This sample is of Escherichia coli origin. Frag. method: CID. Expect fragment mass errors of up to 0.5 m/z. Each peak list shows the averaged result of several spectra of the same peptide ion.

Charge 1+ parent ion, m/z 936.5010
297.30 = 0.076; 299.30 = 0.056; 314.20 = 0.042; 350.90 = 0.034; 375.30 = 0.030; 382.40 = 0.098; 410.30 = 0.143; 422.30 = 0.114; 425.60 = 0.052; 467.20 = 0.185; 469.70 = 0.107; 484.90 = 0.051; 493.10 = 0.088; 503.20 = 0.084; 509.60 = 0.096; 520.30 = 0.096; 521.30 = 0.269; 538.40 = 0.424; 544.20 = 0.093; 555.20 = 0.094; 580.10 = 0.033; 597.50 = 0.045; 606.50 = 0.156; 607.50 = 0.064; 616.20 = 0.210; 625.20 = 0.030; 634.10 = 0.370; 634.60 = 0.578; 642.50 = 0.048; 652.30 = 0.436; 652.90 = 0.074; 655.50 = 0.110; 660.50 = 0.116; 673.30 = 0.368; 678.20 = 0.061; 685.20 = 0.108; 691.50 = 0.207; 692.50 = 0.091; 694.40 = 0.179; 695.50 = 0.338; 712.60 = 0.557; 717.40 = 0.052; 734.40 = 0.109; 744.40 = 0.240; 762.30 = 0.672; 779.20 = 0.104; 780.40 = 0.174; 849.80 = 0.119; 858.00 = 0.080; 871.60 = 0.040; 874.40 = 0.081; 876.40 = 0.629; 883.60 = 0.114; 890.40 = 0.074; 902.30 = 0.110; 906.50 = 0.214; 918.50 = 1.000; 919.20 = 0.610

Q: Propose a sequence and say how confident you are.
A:
1. SHPAGALGAR (secure, 99%)

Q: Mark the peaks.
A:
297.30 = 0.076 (?); 299.30 = 0.056 (?); 314.20 = 0.042 (?); 350.90 = 0.034 (?); 375.30 = 0.030 (?); 382.40 = 0.098 (?); 410.30 = 0.143 (?); 422.30 = 0.114 (a5); 425.60 = 0.052 (?); 467.20 = 0.185 (?); 469.70 = 0.107 (?); 484.90 = 0.051 (?); 493.10 = 0.088 (?); 503.20 = 0.084 (?); 509.60 = 0.096 (?); 520.30 = 0.096 (?); 521.30 = 0.269 (b6); 538.40 = 0.424 (?); 544.20 = 0.093 (?); 555.20 = 0.094 (?); 580.10 = 0.033 (?); 597.50 = 0.045 (?); 606.50 = 0.156 (a7); 607.50 = 0.064 (?); 616.20 = 0.210 (?); 625.20 = 0.030 (?); 634.10 = 0.370 (?); 634.60 = 0.578 (b7); 642.50 = 0.048 (?); 652.30 = 0.436 (?); 652.90 = 0.074 (?); 655.50 = 0.110 (?); 660.50 = 0.116 (?); 673.30 = 0.368 (b8-H2O); 678.20 = 0.061 (?); 685.20 = 0.108 (?); 691.50 = 0.207 (b8); 692.50 = 0.091 (b8 iso1); 694.40 = 0.179 (?); 695.50 = 0.338 (y8-NH3); 712.60 = 0.557 (y8); 717.40 = 0.052 (?); 734.40 = 0.109 (?); 744.40 = 0.240 (b9-H2O); 762.30 = 0.672 (b9); 779.20 = 0.104 (?); 780.40 = 0.174 (?); 849.80 = 0.119 (?); 858.00 = 0.080 (?); 871.60 = 0.040 (?); 874.40 = 0.081 (?); 876.40 = 0.629 (?); 883.60 = 0.114 (?); 890.40 = 0.074 (?); 902.30 = 0.110 (?); 906.50 = 0.214 (?); 918.50 = 1.000 (precursor-H2O); 919.20 = 0.610 (?)

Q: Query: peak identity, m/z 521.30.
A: The peak at m/z 521.30 comes from b6, that is, the first 6 residues (SHPAGA), charge 1+.

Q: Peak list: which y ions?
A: y8.